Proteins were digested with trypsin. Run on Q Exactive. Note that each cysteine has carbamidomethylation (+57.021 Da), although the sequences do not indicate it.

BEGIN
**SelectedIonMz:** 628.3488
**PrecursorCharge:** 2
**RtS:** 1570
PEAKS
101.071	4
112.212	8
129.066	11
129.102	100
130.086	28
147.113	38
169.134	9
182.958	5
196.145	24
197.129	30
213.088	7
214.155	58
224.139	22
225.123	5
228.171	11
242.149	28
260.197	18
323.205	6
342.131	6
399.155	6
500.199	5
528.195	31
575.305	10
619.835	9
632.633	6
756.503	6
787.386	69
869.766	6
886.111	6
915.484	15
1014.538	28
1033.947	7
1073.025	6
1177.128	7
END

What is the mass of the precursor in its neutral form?
1254.683 Da, the result of (m/z minus 1.00728) times 2.

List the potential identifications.
QIVKPDEGEIK
P(correct): 99%

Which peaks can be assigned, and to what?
[(101.071, "a1"), (129.102, "y1-H2O"), (130.086, "y1-NH3"), (147.113, "y1"), (213.088, "PD internal"), (214.155, "a2"), (224.139, "b2-H2O"), (225.123, "b2-NH3"), (228.171, "VK internal"), (242.149, "b2"), (260.197, "y2"), (323.205, "b3-H2O"), (342.131, "PDE internal"), (399.155, "PDEG internal"), (528.195, "PDEGE internal"), (575.305, "y5"), (619.835, "precursor-NH3++"), (787.386, "y7"), (915.484, "y8"), (1014.538, "y9")]